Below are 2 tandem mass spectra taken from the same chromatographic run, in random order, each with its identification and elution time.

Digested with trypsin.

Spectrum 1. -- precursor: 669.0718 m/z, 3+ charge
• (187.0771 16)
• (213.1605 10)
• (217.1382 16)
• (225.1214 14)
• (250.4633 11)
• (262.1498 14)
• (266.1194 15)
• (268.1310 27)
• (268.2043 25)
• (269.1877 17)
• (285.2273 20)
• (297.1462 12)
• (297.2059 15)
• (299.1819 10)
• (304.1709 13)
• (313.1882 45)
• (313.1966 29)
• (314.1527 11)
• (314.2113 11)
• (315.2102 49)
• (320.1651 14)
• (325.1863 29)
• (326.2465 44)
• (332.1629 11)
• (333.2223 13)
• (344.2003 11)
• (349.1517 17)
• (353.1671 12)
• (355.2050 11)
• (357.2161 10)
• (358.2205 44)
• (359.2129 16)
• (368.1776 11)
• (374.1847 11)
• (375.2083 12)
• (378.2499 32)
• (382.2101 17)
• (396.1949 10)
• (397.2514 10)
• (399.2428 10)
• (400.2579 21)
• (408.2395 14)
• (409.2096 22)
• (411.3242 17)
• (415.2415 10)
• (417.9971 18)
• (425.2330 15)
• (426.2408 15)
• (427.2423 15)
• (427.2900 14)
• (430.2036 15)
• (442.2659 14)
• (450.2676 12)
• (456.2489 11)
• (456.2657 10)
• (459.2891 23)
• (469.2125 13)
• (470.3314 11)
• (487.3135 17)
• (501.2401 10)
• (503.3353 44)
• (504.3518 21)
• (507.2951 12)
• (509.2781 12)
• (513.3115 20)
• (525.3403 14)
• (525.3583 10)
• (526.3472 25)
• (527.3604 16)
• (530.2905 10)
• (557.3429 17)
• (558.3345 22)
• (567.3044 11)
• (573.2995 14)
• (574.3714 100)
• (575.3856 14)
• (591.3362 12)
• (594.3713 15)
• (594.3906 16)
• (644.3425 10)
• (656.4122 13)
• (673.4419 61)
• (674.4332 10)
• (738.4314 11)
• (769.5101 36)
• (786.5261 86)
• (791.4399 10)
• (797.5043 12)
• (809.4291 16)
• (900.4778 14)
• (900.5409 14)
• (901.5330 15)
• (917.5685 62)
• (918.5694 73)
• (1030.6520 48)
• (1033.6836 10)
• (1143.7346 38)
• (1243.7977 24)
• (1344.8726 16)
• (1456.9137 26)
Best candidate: AFTTQLTVLLMLVAKLSR
Assignment confidence: 0.99
Alternatives: n/a
Peak annotations: {"262.1498": "y2", "503.3353": "y4", "574.3714": "y5", "673.4419": "y6", "786.5261": "y7", "917.5685": "y8", "459.2891": "y8++", "1030.6520": "y9", "1143.7346": "y10", "320.1651": "b3", "557.3429": "y5-NH3", "656.4122": "y6-NH3", "769.5101": "y7-NH3", "900.5409": "y8-NH3", "644.3425": "b6-H2O", "314.2113": "internal-LTV", "326.2465": "internal-VLL", "344.2003": "internal-MLV", "358.2205": "internal-LLM", "400.2579": "internal-AKLS", "415.2415": "internal-MLVA", "918.5694": "y8 iso1"}
tR = 95.1 min

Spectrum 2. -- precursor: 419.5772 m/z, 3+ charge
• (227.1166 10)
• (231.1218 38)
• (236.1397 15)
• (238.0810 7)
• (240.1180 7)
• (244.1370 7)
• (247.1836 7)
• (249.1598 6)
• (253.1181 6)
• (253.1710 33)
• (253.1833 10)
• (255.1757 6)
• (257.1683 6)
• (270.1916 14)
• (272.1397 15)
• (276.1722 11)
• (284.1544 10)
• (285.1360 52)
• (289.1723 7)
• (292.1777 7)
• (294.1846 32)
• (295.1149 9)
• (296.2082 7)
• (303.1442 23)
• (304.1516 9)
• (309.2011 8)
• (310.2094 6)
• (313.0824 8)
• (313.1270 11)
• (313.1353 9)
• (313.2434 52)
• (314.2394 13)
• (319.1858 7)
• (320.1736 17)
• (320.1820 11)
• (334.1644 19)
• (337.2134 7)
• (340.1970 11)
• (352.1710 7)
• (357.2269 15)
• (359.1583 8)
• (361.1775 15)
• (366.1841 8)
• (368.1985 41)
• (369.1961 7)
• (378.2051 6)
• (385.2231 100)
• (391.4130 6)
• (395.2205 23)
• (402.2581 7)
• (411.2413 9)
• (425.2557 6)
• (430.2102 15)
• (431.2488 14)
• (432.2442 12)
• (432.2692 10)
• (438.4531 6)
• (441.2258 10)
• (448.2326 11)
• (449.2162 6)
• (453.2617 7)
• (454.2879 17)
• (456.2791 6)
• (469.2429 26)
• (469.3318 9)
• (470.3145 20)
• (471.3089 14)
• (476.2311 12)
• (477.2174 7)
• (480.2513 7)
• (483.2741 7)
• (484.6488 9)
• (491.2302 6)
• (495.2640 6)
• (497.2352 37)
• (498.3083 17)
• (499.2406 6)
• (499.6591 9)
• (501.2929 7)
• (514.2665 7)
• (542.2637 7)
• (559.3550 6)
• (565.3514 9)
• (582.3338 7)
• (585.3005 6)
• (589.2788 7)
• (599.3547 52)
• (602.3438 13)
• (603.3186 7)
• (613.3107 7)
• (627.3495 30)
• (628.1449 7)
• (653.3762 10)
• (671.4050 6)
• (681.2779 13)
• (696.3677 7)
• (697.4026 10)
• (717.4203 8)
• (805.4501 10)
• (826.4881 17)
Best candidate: IRDLEAKHFK
Assignment confidence: 0.95
Alternatives: n/a
Peak annotations: {"294.1846": "y2", "431.2488": "y3", "270.1916": "b2", "385.2231": "b3", "498.3083": "b4", "627.3495": "b5", "826.4881": "b7", "276.1722": "y2-H2O", "253.1710": "b2-NH3", "368.1985": "b3-NH3", "357.2269": "a3", "470.3145": "a4", "599.3547": "a5"}
tR = 33.3 min